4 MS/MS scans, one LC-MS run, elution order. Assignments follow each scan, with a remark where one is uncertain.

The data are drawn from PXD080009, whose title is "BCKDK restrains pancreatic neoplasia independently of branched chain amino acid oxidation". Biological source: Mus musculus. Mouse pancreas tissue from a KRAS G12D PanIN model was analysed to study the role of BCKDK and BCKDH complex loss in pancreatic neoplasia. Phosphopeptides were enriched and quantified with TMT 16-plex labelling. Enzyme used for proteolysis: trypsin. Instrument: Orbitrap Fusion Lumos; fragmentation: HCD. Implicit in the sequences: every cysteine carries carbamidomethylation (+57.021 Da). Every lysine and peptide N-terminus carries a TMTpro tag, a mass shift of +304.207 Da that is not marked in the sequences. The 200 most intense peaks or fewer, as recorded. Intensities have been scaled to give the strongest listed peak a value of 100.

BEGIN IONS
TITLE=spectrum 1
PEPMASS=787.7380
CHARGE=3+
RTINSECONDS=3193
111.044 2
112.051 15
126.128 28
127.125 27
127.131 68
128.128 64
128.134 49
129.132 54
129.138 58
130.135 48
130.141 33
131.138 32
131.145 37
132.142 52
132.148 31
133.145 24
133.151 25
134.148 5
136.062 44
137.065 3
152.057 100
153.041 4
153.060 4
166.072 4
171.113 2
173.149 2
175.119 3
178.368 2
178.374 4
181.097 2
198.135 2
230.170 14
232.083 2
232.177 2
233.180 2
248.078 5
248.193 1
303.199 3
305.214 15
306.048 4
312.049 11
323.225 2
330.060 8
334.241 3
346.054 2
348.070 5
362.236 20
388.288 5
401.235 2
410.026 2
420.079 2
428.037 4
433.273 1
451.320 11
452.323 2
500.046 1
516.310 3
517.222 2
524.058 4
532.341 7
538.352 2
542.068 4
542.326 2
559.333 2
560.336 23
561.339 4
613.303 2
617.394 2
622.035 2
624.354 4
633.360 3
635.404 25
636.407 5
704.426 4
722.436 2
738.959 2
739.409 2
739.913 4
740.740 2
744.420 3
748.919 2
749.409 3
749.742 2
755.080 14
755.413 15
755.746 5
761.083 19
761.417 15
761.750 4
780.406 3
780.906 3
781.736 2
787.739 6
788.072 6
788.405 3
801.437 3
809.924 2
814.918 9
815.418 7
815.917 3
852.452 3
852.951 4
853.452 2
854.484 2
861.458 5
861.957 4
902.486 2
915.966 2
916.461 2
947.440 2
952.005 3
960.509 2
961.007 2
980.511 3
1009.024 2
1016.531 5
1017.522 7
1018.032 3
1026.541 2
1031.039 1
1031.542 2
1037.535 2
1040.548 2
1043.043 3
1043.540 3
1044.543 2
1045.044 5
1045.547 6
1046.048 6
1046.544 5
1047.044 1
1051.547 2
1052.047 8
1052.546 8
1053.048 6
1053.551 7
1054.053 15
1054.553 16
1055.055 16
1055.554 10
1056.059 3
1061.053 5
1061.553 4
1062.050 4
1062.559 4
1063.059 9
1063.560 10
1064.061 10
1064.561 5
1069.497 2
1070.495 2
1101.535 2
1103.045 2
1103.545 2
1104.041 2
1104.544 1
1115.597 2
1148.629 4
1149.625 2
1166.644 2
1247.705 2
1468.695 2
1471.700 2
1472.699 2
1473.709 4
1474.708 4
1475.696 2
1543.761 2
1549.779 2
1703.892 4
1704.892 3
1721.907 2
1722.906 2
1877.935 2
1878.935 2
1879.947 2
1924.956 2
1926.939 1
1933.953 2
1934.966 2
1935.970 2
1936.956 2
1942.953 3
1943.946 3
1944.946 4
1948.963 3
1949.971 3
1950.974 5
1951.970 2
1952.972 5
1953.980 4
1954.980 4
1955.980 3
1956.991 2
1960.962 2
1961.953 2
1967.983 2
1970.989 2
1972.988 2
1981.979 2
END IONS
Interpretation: GPTPSGTNVGSSGRS(+79.97)PSK - 0.60; alternatively GPTPSGTNVGSS(+79.97)GRSPSK - 0.20; alternatively GPTPSGTNVGS(+79.97)SGRSPSK - 0.15
The site of the modification is ambiguous.
Protein match: Protein transport protein Sec61 subunit beta (Sec61b, Q9CQS8)
Neutral mass: 2360.192 Da
Identified fragments, taking the likeliest candidate: 451.320 [y1] | 538.352 [y2] | 635.404 [y3] | 362.236 [b1] | 560.336 [b3] | 744.420 [b5] | 801.437 [b6] | 902.486 [b7] | 1016.531 [b8] | 1115.597 [b9] | 780.406 [b14++] | 617.394 [y3-H2O] | 704.426 [y4-H3PO4] | 1148.629 [y9-H3PO4] | 1247.705 [y10-H3PO4] | 624.354 [y10-H3PO4++] | 1703.892 [y15-H3PO4] | 852.452 [y15-H3PO4++] | 1981.979 [y17-H2O] | 542.326 [b3-H2O] | 814.918 [b15-H3PO4++] | 947.440 [b17-NH3++] | 334.241 [a1] | 532.341 [a3] | 755.080 [prec-H3PO4+++] | 781.736 [prec-H2O+++] | 787.739 [prec+++] | 305.214 [cleaved tag] | 126.128 [reporter ion] | 127.125 [reporter ion] | 127.131 [reporter ion] | 128.128 [reporter ion] | 128.134 [reporter ion] | 129.132 [reporter ion] | 129.138 [reporter ion] | 130.135 [reporter ion] | 130.141 [reporter ion] | 131.138 [reporter ion] | 131.145 [reporter ion] | 132.142 [reporter ion] | 132.148 [reporter ion] | 133.145 [reporter ion] | 133.151 [reporter ion] | 134.148 [reporter ion] | 452.323 [y1 13C] | 561.339 [b3 13C] | 636.407 [y3 13C] | 755.413 [prec-H3PO4+++ 13C] | 755.746 [prec-H3PO4+++ 13C2] | 780.906 [b14++ 13C] | 788.072 [prec+++ 13C] | 788.405 [prec+++ 13C2] | 815.418 [b15-H3PO4++ 13C] | 815.917 [b15-H3PO4++ 13C2] | 852.951 [y15-H3PO4++ 13C] | 853.452 [y15-H3PO4++ 13C2] | 1149.625 [y9-H3PO4 13C] | 1704.892 [y15-H3PO4 13C]

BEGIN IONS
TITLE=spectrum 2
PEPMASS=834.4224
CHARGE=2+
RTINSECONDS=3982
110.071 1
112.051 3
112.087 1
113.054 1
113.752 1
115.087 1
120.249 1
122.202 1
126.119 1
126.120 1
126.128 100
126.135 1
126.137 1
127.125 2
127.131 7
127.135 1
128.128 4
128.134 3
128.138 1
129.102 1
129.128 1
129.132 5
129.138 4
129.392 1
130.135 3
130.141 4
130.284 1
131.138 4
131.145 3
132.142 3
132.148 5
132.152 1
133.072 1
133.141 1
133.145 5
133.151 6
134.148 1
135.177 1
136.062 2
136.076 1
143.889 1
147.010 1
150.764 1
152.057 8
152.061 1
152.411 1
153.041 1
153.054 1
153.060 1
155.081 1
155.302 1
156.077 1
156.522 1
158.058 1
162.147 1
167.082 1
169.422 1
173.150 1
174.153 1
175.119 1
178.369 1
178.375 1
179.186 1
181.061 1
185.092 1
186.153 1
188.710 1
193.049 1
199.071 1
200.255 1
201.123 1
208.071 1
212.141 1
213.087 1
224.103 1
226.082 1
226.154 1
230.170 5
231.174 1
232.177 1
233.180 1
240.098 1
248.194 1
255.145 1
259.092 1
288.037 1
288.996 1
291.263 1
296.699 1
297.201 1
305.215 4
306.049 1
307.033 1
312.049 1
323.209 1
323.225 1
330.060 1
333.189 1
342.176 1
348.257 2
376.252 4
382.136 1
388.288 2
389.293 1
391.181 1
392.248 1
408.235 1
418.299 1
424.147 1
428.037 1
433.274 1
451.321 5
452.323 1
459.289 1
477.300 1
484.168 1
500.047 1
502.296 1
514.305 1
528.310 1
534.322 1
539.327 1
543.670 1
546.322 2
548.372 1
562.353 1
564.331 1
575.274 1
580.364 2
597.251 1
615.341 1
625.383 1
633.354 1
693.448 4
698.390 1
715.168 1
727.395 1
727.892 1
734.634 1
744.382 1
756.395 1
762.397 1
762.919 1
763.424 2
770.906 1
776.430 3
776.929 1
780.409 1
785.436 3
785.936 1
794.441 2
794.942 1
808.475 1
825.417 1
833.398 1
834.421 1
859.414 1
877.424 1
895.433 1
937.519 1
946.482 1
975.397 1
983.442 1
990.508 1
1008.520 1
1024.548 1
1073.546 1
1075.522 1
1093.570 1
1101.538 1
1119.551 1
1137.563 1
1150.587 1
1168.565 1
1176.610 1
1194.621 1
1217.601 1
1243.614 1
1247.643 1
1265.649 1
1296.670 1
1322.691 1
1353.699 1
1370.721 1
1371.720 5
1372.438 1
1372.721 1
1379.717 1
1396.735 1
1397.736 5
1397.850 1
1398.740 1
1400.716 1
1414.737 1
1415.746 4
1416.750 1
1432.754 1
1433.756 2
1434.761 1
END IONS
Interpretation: ATS(+79.97)SEDLEK - 0.55; alternatively ATSS(+79.97)EDLEK - 0.45
The site of the modification is ambiguous.
Protein match: Galanin peptides (Gal, P47212)
Neutral mass: 1666.830 Da
Identified fragments, taking the likeliest candidate: 451.321 [y1] | 580.364 [y2] | 693.448 [y3] | 808.475 [y4] | 937.519 [y5] | 1024.548 [y6] | 376.252 [b1] | 477.300 [b2] | 975.397 [b6] | 562.353 [y2-H2O] | 1093.570 [y7-H3PO4] | 1194.621 [y8-H3PO4] | 459.289 [b2-H2O] | 546.322 [b3-H3PO4] | 633.354 [b4-H3PO4] | 762.397 [b5-H3PO4] | 877.424 [b6-H3PO4] | 990.508 [b7-H3PO4] | 1119.551 [b8-H3PO4] | 348.257 [a1] | 785.436 [prec-H3PO4++] | 825.417 [prec-H2O++] | 834.421 [prec++] | 305.215 [cleaved tag] | 126.119 [reporter ion] | 126.120 [reporter ion] | 126.128 [reporter ion] | 126.135 [reporter ion] | 127.125 [reporter ion] | 127.131 [reporter ion] | 127.135 [reporter ion] | 128.128 [reporter ion] | 128.134 [reporter ion] | 128.138 [reporter ion] | 129.128 [reporter ion] | 129.132 [reporter ion] | 129.138 [reporter ion] | 130.135 [reporter ion] | 130.141 [reporter ion] | 131.138 [reporter ion] | 131.145 [reporter ion] | 132.142 [reporter ion] | 132.148 [reporter ion] | 132.152 [reporter ion] | 133.141 [reporter ion] | 133.145 [reporter ion] | 133.151 [reporter ion] | 134.148 [reporter ion] | 452.323 [y1 13C] | 785.936 [prec-H3PO4++ 13C]

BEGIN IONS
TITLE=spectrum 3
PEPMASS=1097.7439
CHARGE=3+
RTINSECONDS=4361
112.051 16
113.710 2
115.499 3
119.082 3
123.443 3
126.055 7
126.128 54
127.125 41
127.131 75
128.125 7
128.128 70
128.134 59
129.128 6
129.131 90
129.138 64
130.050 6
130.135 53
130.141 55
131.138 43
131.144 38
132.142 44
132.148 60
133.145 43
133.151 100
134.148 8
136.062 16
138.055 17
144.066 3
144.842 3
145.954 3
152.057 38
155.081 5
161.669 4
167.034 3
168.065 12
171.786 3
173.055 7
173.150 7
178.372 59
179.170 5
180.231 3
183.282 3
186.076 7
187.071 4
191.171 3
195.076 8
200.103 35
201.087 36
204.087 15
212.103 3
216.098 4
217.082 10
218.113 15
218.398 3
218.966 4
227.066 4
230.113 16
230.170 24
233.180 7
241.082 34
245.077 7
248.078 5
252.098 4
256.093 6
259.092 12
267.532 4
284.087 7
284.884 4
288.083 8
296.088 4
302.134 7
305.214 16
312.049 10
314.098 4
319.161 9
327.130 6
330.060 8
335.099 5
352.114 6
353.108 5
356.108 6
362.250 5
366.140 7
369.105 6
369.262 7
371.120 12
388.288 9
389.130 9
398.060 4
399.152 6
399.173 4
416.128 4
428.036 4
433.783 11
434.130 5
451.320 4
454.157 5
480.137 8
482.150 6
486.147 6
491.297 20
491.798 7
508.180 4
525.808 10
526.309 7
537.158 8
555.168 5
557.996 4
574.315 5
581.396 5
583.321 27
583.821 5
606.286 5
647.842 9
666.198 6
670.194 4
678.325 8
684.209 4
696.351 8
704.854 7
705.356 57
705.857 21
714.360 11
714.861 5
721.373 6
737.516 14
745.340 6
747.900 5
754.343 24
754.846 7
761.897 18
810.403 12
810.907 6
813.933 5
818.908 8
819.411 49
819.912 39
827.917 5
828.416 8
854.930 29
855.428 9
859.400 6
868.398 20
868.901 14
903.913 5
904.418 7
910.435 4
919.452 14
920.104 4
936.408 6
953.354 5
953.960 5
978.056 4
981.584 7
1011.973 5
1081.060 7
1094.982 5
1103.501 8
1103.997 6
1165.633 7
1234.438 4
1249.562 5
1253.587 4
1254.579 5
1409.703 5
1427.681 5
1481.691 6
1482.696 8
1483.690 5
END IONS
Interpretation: KEDS(+79.97)DEDLDAES(+79.97)DS(+79.97)DGEDGDTQA - 0.98
Share of listed intensity explained: 65%
Protein match: Uncharacterized protein C9orf85 homolog (Q9CQ90)
Neutral mass: 3290.210 Da
Order taken from the database: S4-D7, L8-D9, E11-D20, Q22-A23
Identified fragments: 218.113 [y2] | 319.161 [y3] | 737.516 [b1] | 369.262 [b1++] | 433.783 [b2++] | 981.584 [b3] | 491.297 [b3++] | 754.343 [b7++] | 868.398 [b9++] | 903.913 [b10++] | 200.103 [y2-H2O] | 201.087 [y2-NH3] | 302.134 [y3-NH3] | 525.808 [b4-H3PO4++] | 1165.633 [b5-H3PO4] | 583.321 [b5-H3PO4++] | 647.842 [b6-H3PO4++] | 1409.703 [b7-H3PO4] | 705.356 [b7-H3PO4++] | 745.340 [b7-H2O++] | 761.897 [b8-H3PO4++] | 819.411 [b9-H3PO4++] | 859.400 [b9-H2O++] | 854.930 [b10-H3PO4++] | 919.452 [b11-H3PO4++] | 288.083 [int(DGD)] | 389.130 [int(DGDT)] | 398.060 [int(DS(+79.97)D)] | 305.214 [cleaved tag] | 126.128 [reporter ion] | 127.125 [reporter ion] | 127.131 [reporter ion] | 128.125 [reporter ion] | 128.128 [reporter ion] | 128.134 [reporter ion] | 129.128 [reporter ion] | 129.131 [reporter ion] | 129.138 [reporter ion] | 130.135 [reporter ion] | 130.141 [reporter ion] | 131.138 [reporter ion] | 131.144 [reporter ion] | 132.142 [reporter ion] | 132.148 [reporter ion] | 133.145 [reporter ion] | 133.151 [reporter ion] | 134.148 [reporter ion] | 491.798 [b3++ 13C] | 526.309 [b4-H3PO4++ 13C] | 583.821 [b5-H3PO4++ 13C] | 705.857 [b7-H3PO4++ 13C] | 754.846 [b7++ 13C] | 819.912 [b9-H3PO4++ 13C] | 855.428 [b10-H3PO4++ 13C] | 868.901 [b9++ 13C] | 904.418 [b10++ 13C]

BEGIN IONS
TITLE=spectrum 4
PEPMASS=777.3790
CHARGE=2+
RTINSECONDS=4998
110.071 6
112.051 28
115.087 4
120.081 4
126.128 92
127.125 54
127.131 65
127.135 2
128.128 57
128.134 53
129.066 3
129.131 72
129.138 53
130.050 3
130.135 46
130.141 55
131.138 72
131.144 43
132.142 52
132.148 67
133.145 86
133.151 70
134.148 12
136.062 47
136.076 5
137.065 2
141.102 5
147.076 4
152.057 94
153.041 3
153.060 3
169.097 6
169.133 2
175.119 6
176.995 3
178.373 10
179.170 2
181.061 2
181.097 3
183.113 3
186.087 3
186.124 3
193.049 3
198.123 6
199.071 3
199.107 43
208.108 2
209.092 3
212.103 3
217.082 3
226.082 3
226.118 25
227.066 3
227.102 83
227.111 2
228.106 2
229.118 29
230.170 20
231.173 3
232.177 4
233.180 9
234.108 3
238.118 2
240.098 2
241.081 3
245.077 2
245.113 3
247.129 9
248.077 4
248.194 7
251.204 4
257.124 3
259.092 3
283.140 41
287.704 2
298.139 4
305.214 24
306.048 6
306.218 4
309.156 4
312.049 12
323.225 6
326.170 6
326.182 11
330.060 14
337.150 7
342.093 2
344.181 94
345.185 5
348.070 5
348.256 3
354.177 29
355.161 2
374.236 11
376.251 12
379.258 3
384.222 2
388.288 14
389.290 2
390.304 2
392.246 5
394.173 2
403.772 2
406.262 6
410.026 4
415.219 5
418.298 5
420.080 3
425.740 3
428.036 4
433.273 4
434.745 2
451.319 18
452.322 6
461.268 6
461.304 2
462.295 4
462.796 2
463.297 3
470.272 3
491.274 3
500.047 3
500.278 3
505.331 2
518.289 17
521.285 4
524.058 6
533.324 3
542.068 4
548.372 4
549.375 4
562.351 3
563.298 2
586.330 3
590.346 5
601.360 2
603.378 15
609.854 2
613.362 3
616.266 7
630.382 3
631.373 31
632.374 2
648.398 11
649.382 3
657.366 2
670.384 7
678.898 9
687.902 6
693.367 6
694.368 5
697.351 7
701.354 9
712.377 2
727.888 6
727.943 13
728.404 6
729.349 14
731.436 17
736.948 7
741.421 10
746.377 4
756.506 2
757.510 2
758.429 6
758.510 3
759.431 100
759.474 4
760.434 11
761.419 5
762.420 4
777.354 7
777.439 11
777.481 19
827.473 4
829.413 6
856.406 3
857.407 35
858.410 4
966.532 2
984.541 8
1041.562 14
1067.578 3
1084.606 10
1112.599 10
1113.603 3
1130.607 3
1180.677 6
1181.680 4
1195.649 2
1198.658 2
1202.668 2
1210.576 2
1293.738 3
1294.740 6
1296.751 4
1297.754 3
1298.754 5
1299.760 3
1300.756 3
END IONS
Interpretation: SS(+79.97)GLQPQGAPEV - 0.95
Share of listed intensity explained: 61%
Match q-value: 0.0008
Protein match: Kinesin family member 13B (Kif13b, A0A286YCV9)
Neutral mass: 1552.743 Da
Order taken from the database: S2-G3, P6-G8, E11-V12
Identified fragments: 247.129 [y2] | 344.181 [y3] | 415.219 [y4] | 697.351 [y7] | 392.246 [b1] | 616.266 [b3] | 729.349 [b4] | 857.407 [b5] | 1210.576 [b9] | 229.118 [y2-H2O] | 326.170 [y3-H2O] | 461.268 [b2-H3PO4] | 518.289 [b3-H3PO4] | 631.373 [b4-H3PO4] | 759.431 [b5-H3PO4] | 984.541 [b7-H3PO4] | 1041.562 [b8-H3PO4] | 1112.599 [b9-H3PO4] | 701.354 [a4] | 829.413 [a5] | 226.118 [int(GAP)] | 257.124 [int(QGA)] | 283.140 [int(PQG)] | 298.139 [int(APE)] | 354.177 [int(QPQ)] | 355.161 [int(GAPE)] | 305.214 [cleaved tag] | 126.128 [reporter ion] | 127.125 [reporter ion] | 127.131 [reporter ion] | 127.135 [reporter ion] | 128.128 [reporter ion] | 128.134 [reporter ion] | 129.131 [reporter ion] | 129.138 [reporter ion] | 130.135 [reporter ion] | 130.141 [reporter ion] | 131.138 [reporter ion] | 131.144 [reporter ion] | 132.142 [reporter ion] | 132.148 [reporter ion] | 133.145 [reporter ion] | 133.151 [reporter ion] | 134.148 [reporter ion] | 306.218 [cleaved tag 13C] | 345.185 [y3 13C] | 632.374 [b4-H3PO4 13C] | 760.434 [b5-H3PO4 13C] | 858.410 [b5 13C] | 1113.603 [b9-H3PO4 13C]